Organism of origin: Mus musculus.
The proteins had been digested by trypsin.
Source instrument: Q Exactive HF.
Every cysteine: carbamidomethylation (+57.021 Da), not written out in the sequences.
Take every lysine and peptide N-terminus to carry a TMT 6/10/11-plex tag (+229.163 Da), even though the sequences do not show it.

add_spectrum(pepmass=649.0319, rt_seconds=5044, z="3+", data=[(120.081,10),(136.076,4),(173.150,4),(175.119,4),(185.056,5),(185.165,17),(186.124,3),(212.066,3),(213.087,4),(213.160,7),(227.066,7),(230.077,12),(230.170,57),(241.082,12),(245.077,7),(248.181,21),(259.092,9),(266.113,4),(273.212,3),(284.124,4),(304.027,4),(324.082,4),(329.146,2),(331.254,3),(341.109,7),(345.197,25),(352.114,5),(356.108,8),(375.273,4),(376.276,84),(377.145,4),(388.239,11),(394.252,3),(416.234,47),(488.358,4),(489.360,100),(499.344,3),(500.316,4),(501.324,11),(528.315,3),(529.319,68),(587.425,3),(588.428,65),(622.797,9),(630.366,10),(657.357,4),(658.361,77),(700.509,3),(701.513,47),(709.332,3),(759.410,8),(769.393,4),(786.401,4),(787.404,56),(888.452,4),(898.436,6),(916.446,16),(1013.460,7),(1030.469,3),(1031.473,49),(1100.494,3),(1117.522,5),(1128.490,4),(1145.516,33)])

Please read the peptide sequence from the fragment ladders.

With a charge of 3+, the precursor at m/z 649.0319 amounts to 1944.074 Da as a neutral molecule.

The y ladder begins at 19.018 (water plus a proton) and is read from the C-terminus:
y1 376.276: +357.258 = K(+229.16)
y2 489.360: +113.084 = L/I
y3 588.428: +99.068 = V
y4 701.513: +113.085 = L/I
Subtracting the last y ion from MH+: 1243.57 = unidentified residues

b series, read from the N-terminus, starting from a proton (1.007):
b1 345.197: +344.190 = D with the terminal +229.16
b2 416.234: +71.037 = A
b3 529.319: +113.085 = L/I
b4 658.361: +129.042 = E
b5 787.404: +129.043 = E
b6 916.446: +129.042 = E
b7 1031.473: +115.027 = D
b8 1145.516: +114.043 = N

From b 1145.516, y 701.513 and the neutral mass: 99.06 = V

The peptide that matches is DALEEEDNVLVLK, with a calculated mass of 1944.082 Da. Caveat: nothing in these steps tells L from I.

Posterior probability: 0.99
What each peak is: 185.165 (internal-VL-CO), 213.160 (internal-VL), 227.066 (internal-ED-H2O), 230.077 (internal-DN), 230.170 (tag ion), 241.082 (internal-EE-H2O), 245.077 (internal-ED), 259.092 (internal-EE), 329.146 (internal-DNV), 345.197 (b1), 376.276 (y1), 388.239 (a2), 416.234 (b2), 489.360 (y2), 501.324 (a3), 529.319 (b3), 588.428 (y3), 630.366 (a4), 658.361 (b4), 701.513 (y4), 759.410 (a5), 769.393 (b5-H2O), 787.404 (b5), 888.452 (a6), 898.436 (b6-H2O), 916.446 (b6), 1013.460 (b7-H2O), 1031.473 (b7), 1117.522 (a8), 1128.490 (b8-NH3), 1145.516 (b8)